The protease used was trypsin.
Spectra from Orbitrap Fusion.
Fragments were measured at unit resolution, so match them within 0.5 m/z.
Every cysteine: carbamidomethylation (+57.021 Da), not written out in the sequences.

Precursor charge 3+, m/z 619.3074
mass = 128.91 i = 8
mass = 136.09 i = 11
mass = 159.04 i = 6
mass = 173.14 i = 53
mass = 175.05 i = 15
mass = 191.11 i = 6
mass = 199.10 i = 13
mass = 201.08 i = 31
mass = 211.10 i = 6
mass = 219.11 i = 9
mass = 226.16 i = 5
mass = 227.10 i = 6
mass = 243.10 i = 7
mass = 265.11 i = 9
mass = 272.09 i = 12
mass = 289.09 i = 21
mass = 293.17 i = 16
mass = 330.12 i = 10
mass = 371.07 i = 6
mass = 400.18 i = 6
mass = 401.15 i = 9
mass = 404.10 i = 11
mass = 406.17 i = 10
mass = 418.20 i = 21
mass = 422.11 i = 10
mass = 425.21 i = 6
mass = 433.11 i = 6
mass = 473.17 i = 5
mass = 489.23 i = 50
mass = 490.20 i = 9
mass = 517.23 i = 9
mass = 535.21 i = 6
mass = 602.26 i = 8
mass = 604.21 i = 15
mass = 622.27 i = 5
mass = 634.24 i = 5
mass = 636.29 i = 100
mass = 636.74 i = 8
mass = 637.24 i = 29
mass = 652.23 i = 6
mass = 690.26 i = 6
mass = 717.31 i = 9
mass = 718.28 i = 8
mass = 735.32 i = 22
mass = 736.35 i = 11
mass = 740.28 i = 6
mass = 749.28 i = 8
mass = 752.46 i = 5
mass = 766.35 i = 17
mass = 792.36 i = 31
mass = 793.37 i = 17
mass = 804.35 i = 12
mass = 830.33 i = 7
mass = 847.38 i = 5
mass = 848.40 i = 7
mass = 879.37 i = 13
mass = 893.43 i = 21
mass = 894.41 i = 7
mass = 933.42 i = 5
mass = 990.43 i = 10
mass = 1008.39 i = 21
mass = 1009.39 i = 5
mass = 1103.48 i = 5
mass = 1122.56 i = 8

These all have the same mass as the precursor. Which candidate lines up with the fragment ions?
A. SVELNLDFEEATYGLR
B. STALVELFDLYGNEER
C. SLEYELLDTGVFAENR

C, which is SLEYELLDTGVFAENR.

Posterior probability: 99%
Assigned peaks: 175.05 y1, 289.09 y2, 418.20 y3, 489.23 y4, 636.29 y5, 792.36 y7, 893.43 y8, 1008.39 y9, 201.08 b2, 330.12 b3, 622.27 b5, 848.40 b7, 272.09 y2-NH3, 400.18 y3-H2O, 401.15 y3-NH3, 990.43 y9-H2O, 604.21 b5-H2O, 830.33 b7-H2O, 473.17 b8-H2O++, 173.14 a2, 717.31 b6-H2O or y6-H2O, 735.32 y6 or b6, 136.09 Y immonium, 490.20 y4 isotope, 793.37 y7 isotope, 894.41 y8 isotope, 1009.39 y9 isotope